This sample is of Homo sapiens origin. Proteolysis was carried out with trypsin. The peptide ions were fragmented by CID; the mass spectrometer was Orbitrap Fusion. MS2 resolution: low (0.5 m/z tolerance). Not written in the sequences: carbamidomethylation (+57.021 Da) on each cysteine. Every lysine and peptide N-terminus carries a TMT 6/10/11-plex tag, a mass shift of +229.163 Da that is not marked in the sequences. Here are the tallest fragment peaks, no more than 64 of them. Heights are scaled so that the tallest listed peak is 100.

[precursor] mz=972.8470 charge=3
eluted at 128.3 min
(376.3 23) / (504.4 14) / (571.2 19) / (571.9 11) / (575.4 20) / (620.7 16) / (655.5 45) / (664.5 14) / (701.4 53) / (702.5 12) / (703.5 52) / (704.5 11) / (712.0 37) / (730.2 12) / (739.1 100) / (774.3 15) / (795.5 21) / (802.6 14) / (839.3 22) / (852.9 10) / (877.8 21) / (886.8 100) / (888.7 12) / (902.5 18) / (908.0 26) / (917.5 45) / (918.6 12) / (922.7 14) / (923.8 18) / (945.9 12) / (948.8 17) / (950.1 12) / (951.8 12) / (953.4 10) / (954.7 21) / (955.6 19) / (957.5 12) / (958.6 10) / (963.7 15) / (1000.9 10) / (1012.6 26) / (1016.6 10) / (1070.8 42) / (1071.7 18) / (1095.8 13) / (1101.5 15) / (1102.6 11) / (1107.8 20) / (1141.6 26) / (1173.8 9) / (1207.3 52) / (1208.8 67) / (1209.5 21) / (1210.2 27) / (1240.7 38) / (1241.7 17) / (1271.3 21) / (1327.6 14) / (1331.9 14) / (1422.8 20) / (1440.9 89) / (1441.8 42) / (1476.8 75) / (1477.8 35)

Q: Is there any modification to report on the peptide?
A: Yes. Modification(s): oxidation on M15.

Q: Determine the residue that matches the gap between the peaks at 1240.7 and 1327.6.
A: Observed difference: 86.9. Matching residue: serine (S). Residue mass: 87.0.

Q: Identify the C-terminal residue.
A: K = lysine.

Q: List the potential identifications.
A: AEVTAPDVEVSLPSM[+15.9949]EVDVQAQK
Confidence: 99%
Other possibilities: none

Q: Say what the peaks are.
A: y1 at 376.3, y2 at 504.4, y3 at 575.4, y4 at 703.5, y5 at 802.6, y6 at 917.5, y7 at 1016.6, y11 at 1476.8, y11++ at 739.1, y12++ at 795.5, y13++ at 839.3, y14++ at 888.7, b5 at 701.4, b8 at 1012.6, b9 at 1141.6, b10 at 1240.7, b11 at 1327.6, b11++ at 664.5, b12 at 1440.9, b15++ at 886.8, b17++ at 1000.9, b19++ at 1107.8, b21++ at 1207.3, b22++ at 1271.3, b11-H2O++ at 655.5, b12-H2O at 1422.8, b12-H2O++ at 712.0, b5 13C at 702.5, y4 13C at 704.5, y6 13C at 918.6, b10 13C at 1241.7, b12 13C at 1441.8, y11 13C at 1477.8

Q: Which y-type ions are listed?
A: y1, y2, y3, y4, y5, y6, y7, y11, y12, y13 and y14.